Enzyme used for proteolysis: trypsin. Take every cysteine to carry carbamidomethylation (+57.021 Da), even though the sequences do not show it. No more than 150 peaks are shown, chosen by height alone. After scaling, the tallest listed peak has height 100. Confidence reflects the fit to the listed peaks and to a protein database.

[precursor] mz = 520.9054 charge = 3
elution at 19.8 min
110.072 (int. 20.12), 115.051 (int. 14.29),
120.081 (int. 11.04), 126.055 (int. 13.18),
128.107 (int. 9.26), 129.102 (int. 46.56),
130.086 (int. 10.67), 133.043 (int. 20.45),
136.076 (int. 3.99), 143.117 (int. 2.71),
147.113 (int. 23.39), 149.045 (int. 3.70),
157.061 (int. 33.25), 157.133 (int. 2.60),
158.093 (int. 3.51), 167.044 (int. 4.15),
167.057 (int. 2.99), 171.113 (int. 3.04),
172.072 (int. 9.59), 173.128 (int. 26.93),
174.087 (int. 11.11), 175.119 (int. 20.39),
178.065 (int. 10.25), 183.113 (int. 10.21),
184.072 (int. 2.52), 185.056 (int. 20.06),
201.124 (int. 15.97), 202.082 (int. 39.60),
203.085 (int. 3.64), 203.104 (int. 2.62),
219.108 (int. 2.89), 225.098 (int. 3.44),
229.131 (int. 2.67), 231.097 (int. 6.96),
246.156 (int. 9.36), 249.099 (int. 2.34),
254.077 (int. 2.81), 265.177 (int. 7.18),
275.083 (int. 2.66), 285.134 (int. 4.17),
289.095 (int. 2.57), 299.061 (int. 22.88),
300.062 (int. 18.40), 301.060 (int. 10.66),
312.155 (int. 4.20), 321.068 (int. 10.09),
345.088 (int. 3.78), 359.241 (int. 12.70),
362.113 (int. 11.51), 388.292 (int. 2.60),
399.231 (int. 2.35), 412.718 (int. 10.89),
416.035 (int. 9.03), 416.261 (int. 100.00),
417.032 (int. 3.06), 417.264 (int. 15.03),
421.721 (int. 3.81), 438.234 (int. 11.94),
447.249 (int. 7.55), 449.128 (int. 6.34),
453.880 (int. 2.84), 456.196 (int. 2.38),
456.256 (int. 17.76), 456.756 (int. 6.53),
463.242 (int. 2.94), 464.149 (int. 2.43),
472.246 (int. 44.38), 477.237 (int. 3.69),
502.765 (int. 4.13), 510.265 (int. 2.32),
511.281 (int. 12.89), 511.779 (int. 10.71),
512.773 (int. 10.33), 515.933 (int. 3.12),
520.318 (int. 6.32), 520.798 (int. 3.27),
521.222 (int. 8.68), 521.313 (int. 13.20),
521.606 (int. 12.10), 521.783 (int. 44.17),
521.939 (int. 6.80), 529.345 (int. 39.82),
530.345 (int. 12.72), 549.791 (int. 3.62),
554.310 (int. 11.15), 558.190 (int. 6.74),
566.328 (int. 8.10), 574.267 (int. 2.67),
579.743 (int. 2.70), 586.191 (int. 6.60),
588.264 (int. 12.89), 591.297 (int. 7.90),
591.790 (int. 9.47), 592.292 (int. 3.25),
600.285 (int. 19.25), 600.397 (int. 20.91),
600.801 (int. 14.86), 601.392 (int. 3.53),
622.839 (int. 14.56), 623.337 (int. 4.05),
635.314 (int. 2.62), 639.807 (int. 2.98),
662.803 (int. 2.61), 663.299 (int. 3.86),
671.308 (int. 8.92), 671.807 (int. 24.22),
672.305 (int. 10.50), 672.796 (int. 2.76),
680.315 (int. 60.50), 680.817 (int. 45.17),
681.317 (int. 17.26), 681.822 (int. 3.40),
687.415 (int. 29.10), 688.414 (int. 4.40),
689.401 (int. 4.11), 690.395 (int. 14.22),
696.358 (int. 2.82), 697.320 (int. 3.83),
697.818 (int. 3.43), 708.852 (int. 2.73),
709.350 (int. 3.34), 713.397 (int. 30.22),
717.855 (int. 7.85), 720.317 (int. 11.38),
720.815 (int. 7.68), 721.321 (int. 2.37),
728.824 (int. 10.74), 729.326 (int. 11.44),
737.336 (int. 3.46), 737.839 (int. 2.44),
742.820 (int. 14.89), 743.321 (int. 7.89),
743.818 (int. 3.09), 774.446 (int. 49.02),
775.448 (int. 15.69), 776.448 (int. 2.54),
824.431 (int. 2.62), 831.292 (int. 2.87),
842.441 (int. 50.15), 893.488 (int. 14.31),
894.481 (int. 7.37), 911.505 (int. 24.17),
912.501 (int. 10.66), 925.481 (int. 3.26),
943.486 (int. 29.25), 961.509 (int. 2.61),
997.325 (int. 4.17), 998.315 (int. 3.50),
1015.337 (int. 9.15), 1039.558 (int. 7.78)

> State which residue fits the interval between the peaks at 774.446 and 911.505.
Difference 137.059, in line with histidine (H) (residue mass 137.059).

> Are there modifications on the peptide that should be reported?
None.

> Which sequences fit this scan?
SNCCQHSSALGLAR [very high]

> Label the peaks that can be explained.
y1 = 175.12, y2 = 246.16, y3 = 359.24, y4 = 416.26, y5 = 529.35, y5^2 = 265.18, y7 = 687.42, y8 = 774.45, y9 = 911.51, y9^2 = 456.26, y10 = 1039.56, y12^2 = 680.32, y12^3 = 453.88, y13^2 = 737.34, b2 = 202.08, b3 = 362.11, y1-NH3 = 158.09, y2-NH3 = 229.13, y4-NH3 = 399.23, y9-H2O = 893.49, y9-H2O^2 = 447.25, y10-H2O^2 = 511.28, y11-H2O^2 = 591.30, y11-NH3^2 = 591.79, y12-H2O^2 = 671.31, y12-NH3^2 = 671.81, y13-NH3^2 = 728.82, b2-H2O = 184.07, b2-NH3 = 185.06, b3-NH3 = 345.09, b9-NH3 = 1015.34, a2 = 174.09, int. LG-CO = 143.12, int. LG = 171.11, int. HS = 225.10, int. NC = 275.08, int. CQ = 289.10, int. CC = 321.07, int. CCQ = 449.13, immonium H = 110.07, immonium C(cam) = 133.04, b2 isotope = 203.09, y4 isotope = 417.26, y9^2 isotope = 456.76, y10-H2O^2 isotope = 511.78, y5 isotope = 530.35, y11-NH3^2 isotope = 592.29, y12-NH3^2 isotope = 672.31, y12^2 isotope = 680.82, y12^2 2nd isotope = 681.32, y12^2 3rd isotope = 681.82, y7 isotope = 688.41, y13-NH3^2 isotope = 729.33, y13^2 isotope = 737.84, y8 isotope = 775.45, y8 2nd isotope = 776.45, y9 isotope = 912.50
Likely also present: VTEFKYGAK (2+), giving y1 = 147.11, b2 = 201.12, y4 = 438.23, b4 = 477.24, y5 = 566.33, y6 = 713.40, y7 = 842.44, y8 = 943.49